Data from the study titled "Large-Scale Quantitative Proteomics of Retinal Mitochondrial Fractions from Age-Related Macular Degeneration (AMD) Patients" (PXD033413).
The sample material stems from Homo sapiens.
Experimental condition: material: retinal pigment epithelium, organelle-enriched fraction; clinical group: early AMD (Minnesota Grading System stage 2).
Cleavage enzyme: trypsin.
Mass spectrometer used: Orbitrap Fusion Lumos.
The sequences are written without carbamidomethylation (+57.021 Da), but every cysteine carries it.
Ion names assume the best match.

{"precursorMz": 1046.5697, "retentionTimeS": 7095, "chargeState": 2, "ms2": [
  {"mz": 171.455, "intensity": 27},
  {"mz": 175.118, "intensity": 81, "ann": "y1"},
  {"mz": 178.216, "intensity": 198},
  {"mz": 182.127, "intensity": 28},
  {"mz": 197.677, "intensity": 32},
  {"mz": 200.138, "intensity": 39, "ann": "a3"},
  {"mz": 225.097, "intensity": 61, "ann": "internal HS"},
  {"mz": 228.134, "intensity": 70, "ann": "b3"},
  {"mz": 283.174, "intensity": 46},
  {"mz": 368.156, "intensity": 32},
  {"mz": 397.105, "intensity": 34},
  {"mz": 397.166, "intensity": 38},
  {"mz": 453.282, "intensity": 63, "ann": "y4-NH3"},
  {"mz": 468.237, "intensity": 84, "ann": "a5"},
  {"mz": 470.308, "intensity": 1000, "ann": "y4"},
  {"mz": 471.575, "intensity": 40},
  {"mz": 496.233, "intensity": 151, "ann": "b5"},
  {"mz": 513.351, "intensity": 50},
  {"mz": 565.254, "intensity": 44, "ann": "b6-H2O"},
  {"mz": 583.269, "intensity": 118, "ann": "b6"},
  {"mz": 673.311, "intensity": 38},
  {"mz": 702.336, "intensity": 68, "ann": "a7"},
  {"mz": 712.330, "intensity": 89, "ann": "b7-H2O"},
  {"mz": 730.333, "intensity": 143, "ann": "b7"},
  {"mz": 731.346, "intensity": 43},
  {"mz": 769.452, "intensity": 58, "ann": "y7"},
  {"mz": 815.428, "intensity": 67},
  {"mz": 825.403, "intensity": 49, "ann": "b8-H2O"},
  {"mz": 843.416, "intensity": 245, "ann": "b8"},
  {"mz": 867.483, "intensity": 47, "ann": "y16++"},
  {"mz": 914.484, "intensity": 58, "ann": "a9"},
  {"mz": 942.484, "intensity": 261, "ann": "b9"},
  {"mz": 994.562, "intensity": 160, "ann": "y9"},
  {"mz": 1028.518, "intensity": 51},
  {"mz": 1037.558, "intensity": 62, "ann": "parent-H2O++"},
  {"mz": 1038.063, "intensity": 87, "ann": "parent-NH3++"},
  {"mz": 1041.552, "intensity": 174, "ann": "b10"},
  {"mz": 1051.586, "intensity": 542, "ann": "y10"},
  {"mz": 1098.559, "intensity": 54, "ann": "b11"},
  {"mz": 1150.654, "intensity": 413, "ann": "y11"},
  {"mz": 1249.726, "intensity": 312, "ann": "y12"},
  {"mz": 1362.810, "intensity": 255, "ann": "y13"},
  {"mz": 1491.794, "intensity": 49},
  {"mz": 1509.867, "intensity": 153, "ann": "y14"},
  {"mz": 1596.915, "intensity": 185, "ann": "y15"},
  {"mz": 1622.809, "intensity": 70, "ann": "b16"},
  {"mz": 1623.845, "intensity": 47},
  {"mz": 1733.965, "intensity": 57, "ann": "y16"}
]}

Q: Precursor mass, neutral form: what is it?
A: 2091.125 Da, i.e. (m/z − 1.00728) × 2.

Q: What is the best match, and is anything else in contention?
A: AVGMHSFLVVGPQALDPVVR (confidence 0.99)

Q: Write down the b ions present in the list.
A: b3, b5, b6, b7, b8, b9, b10, b11 and b16.

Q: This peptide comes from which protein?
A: Haloacid dehalogenase-like hydrolase domain-containing protein 3 (HDHD3, Q9BSH5), residues 203 to 222.

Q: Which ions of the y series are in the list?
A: y1, y4, y7, y9, y10, y11, y12, y13, y14, y15 and y16.